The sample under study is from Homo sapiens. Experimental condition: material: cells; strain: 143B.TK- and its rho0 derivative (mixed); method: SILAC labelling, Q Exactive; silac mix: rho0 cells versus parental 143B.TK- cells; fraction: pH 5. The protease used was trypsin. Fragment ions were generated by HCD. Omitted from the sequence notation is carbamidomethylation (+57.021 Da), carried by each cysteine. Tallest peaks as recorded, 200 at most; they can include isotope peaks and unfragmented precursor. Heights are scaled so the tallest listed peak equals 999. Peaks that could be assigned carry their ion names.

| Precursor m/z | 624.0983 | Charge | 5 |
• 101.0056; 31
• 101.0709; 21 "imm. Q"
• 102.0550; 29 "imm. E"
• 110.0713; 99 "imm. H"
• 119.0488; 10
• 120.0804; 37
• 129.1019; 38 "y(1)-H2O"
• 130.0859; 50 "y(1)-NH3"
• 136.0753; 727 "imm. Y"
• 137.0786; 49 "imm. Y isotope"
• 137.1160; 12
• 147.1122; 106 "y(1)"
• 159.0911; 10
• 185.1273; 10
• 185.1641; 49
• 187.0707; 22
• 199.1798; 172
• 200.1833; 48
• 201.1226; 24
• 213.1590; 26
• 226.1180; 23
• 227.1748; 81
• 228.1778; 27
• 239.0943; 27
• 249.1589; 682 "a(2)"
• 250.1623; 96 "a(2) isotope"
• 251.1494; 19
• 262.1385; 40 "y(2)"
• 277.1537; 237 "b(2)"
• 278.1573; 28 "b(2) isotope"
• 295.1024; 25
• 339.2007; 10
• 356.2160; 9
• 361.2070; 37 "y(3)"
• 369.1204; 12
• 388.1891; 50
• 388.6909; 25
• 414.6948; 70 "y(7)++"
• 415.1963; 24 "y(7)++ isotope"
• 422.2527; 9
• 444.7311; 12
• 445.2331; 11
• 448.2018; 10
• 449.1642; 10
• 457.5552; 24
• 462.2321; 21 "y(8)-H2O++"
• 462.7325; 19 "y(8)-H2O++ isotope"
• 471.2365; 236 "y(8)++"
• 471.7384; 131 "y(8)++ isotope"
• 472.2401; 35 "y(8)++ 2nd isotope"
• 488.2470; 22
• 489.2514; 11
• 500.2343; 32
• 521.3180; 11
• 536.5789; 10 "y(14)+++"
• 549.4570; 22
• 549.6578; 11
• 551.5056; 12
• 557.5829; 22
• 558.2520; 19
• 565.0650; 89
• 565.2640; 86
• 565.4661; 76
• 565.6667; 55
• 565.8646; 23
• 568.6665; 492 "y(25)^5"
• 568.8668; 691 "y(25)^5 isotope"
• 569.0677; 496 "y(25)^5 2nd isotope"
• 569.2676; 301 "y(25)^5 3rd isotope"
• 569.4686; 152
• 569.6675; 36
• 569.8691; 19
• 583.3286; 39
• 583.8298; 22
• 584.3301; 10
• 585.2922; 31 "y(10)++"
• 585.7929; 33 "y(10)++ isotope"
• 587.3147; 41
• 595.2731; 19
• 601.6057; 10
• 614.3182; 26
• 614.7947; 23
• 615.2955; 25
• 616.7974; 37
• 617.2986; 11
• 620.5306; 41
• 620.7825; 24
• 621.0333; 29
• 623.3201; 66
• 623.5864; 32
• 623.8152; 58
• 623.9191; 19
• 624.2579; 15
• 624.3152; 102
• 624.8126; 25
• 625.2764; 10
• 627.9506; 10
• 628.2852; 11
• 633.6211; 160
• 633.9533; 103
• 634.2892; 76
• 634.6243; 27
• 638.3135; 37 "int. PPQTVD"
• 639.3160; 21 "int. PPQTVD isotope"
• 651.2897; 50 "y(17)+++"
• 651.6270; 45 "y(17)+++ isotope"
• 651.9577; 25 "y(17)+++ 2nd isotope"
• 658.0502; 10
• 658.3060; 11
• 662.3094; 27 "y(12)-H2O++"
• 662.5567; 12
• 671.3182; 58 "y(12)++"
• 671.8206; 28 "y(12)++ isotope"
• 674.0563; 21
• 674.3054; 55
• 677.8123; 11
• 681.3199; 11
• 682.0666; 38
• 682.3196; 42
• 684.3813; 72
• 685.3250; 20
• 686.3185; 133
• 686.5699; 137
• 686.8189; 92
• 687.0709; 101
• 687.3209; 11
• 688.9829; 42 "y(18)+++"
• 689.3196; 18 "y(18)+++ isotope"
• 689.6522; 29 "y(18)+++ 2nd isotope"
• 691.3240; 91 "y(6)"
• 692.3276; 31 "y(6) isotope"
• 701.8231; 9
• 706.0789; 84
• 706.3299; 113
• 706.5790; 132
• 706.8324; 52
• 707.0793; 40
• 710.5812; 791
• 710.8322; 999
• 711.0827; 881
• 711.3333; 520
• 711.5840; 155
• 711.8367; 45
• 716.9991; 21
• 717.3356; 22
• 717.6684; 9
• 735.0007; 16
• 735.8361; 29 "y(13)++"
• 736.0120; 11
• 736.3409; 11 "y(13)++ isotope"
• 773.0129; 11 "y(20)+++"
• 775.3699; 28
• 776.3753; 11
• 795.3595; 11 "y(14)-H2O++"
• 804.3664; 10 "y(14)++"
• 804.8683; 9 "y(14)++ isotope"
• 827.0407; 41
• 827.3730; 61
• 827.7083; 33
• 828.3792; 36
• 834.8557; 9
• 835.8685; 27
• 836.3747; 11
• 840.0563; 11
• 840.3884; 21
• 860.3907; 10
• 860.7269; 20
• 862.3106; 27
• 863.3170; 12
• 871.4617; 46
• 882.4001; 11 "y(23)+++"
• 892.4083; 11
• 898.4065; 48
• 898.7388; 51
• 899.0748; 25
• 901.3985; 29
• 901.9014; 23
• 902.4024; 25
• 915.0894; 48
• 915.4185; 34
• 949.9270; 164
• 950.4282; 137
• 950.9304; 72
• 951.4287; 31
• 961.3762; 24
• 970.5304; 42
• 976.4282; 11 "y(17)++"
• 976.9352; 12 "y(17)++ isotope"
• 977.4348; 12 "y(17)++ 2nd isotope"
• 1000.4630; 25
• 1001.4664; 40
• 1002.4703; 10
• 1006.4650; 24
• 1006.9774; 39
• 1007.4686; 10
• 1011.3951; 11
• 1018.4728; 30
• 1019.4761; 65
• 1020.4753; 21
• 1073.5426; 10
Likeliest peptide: YLPPQTVDHISQEHEGDLDLHTNDVDK with an M+1 precursor [90%]
Mods: none; Elemental formula: C134H203N37O49; Calculated monoisotopic mass: 3114.4530 Da; Bonds covered: 15 of 26; Protein match: Brefeldin A-inhibited guanine nucleotide-exchange protein 1 (ARFGEF1, Q9Y6D6); Location: 248-274; Taxon: Homo sapiens; Measured neutral mass: 3115.455 Da (M+1 peak)